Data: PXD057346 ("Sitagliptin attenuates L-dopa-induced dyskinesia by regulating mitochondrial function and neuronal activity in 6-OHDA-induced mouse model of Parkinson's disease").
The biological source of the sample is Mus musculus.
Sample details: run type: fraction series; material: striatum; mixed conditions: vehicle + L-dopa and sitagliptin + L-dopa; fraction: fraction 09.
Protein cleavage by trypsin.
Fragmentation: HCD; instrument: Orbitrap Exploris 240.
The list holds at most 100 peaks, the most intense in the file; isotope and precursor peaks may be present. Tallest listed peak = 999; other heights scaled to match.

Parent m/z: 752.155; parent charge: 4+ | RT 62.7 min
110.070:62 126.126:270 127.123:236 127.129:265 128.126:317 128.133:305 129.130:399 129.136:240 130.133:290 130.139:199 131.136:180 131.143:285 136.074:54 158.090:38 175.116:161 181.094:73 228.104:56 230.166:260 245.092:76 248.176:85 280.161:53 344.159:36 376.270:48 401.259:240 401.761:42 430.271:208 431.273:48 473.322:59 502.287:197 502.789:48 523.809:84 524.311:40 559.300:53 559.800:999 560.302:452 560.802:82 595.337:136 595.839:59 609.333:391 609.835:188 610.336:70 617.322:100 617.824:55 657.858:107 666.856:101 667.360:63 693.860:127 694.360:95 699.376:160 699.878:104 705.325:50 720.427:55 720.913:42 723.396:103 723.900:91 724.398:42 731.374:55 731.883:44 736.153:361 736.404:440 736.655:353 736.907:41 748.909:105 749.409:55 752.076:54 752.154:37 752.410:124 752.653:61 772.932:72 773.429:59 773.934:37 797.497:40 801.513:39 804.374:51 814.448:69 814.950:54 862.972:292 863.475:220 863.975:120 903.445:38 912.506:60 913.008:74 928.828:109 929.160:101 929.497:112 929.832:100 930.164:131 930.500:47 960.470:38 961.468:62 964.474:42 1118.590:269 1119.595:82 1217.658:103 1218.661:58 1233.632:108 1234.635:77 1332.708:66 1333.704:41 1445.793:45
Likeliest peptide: [TMT6plex]-VK[TMT6plex]DSDDVPM[Oxidation]VLVGNK[TMT6plex]C[Carbamidomethyl]DLAAR
Confidence: 0.99
Mods: a TMT 6/10/11-plex tag on the N-terminus, a TMT 6/10/11-plex tag on K2, oxidation on M9, a TMT 6/10/11-plex tag on K15 and carbamidomethylation on C16 | Order taken from the database: V1-D3, S4-D5, G13-K15, C16-D17, L18-A20
Assignments:
tag reporter	126.126
tag reporter	127.123
tag reporter	127.129
tag reporter	128.126
tag reporter	128.133
tag reporter	129.130
tag reporter	129.136
tag reporter	130.133
tag reporter	130.139
tag reporter	131.136
tag reporter	131.143
y1-NH3	158.090
y1	175.116
whole tag	230.166
PM[Oxidation] internal	245.092
y6-H2O²⁺	344.159
b3²⁺	401.259
b3²⁺ 13C	401.761
y4	430.271
y4 13C	431.273
b5²⁺	502.287
b5²⁺ 13C	502.789
b6²⁺	559.800
b6²⁺ 13C	560.302
b6²⁺ 13C2	560.802
b7²⁺	609.333
b7²⁺ 13C	609.835
b7²⁺ 13C2	610.336
y9²⁺	617.322
y9²⁺ 13C	617.824
b8²⁺	657.858
y10²⁺	666.856
y10²⁺ 13C	667.360
y6	705.325
y11²⁺	723.396
y11²⁺ 13C	723.900
y11²⁺ 13C2	724.398
b9²⁺	731.374
p-CH4SO⁴⁺	736.153
p-CH4SO⁴⁺ 13C	736.404
p-CH4SO⁴⁺ 13C2	736.655
p-CH4SO⁴⁺ 13C3	736.907
p⁴⁺	752.154
p⁴⁺ 13C	752.410
y12²⁺	772.932
y12²⁺ 13C	773.429
y12²⁺ 13C2	773.934
b3	801.513
b6	1118.590
b6 13C	1119.595
b7	1217.658
b7 13C	1218.661
y9	1233.632
y9 13C	1234.635
y10	1332.708
y10 13C	1333.704
y11	1445.793